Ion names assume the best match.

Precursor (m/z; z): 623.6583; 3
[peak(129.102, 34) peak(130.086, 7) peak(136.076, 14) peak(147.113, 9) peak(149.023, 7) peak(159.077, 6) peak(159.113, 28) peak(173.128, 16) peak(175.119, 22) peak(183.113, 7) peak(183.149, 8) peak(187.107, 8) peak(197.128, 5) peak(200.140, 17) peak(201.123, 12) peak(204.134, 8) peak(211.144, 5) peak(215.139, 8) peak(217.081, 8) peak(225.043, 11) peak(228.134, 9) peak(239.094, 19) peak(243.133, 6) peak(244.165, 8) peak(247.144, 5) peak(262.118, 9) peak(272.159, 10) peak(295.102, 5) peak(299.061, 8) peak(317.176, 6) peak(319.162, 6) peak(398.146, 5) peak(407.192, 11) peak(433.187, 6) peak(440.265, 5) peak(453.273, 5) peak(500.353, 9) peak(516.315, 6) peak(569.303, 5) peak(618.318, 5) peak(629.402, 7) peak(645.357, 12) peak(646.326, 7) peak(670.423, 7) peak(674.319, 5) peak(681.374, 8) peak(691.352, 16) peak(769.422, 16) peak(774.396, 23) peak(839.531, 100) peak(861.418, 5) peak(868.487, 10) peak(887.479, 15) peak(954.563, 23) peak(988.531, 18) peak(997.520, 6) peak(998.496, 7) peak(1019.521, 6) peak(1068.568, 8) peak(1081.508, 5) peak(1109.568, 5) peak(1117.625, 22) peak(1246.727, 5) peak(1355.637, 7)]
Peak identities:
129.102  y1-H2O
130.086  y1-NH3
147.113  y1
159.077  b2
244.165  a3
272.159  b3
440.265  y4
569.303  y5
769.422  y7
868.487  y8
997.520  y9
1068.568  y10
Proposed peptide: TGLINGSGTAEVSLEVGHK 0.90
Molecular formula: C79H133N23O29
Error: -5.8 ppm
Bond coverage: 9 of 18
Organism: Schistosoma mansoni

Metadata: Species sampled: Schistosoma mansoni. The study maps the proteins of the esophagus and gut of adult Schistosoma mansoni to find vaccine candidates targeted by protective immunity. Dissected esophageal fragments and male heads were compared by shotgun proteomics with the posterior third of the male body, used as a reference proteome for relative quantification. Proteins were subjected to digestion with trypsin.